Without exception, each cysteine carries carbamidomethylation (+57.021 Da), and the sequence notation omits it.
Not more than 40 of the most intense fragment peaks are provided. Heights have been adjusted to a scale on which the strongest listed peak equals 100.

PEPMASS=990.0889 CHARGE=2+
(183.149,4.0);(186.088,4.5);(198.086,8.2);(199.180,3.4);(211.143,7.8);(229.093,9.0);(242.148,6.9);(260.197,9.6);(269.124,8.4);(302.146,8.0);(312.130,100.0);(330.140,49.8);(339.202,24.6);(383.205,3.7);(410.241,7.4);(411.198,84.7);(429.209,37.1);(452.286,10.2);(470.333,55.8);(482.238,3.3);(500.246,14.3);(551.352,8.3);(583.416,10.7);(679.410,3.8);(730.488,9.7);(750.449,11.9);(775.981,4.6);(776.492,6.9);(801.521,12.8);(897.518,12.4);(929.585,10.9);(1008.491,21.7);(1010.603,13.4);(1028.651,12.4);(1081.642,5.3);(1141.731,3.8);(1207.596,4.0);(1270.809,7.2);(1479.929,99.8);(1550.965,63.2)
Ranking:
#1 [+43.0058]-ANTVAPLQIVQAFLPLLK (good, 90%)
Modified residues: carbamylation on the N-terminus
Formula: C93H155N23O24
Intensity explained: 86%
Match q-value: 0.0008
What each peak is:
312.130	b_3-18
1479.929	y_13
411.198	b_4-18
1550.965	y_14
470.333	y_4
330.140	b_3
429.209	b_4
339.202	internal PLQ
500.246	b_5
801.521	y_7
1028.651	y_9
929.585	y_8
583.416	y_5
452.286	internal PLQI
730.488	y_6
260.197	y_2
229.093	b_2
551.352	internal PLQIV
302.146	a_3
211.143	internal PL
410.241	internal APLQ
242.148	internal LQ
775.981	y_14^2
183.149	internal PL-28
679.410	internal PLQIVQ
1141.731	y_10
482.238	b_5-18

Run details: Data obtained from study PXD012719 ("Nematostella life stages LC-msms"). The sample was sourced from Nematostella vectensis. Digestion protease: trypsin. Analysis was carried out on Q Exactive. Where isotope peaks gave a fragment's charge, it was converted to its singly charged m/z.